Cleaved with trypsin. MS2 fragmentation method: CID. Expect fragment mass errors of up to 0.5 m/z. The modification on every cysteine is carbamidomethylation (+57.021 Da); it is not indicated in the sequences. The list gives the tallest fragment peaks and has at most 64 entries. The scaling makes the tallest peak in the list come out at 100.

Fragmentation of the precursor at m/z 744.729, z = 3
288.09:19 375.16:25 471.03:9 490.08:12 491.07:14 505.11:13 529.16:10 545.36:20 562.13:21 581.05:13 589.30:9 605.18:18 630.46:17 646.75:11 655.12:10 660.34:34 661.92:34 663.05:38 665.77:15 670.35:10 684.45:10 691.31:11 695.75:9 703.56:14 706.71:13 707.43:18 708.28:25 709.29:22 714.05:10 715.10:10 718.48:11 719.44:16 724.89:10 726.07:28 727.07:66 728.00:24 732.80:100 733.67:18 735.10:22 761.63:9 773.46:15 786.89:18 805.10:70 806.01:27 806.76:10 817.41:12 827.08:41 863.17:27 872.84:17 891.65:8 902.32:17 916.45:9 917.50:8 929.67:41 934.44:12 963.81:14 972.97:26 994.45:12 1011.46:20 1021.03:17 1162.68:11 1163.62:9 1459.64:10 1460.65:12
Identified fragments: 288.09 (y2) | 375.16 (y3) | 545.36 (y5) | 660.34 (y6) | 773.46 (y7) | 902.32 (y8) | 708.28 (y13 2+) | 670.35 (b7) | 916.45 (b9) | 630.46 (b12 2+) | 665.77 (b13 2+) | 1459.64 (b14) | 786.89 (b15 2+) | 872.84 (b17 2+) | 929.67 (b18 2+) | 972.97 (b19 2+) | 817.41 (b8 or y15 2+)
Best hit: LLGDVTAFVDDIAEIDGLSLR
Confidence: 90%
Modifications: none | Molecular formula: C99H162N24O34 | Calculated monoisotopic mass: 2231.1685 Da | Intensity explained: 26% | Precursor neutral mass: 2231.165 Da | Order taken from the database: L1-A7, D10-I12, L20-R21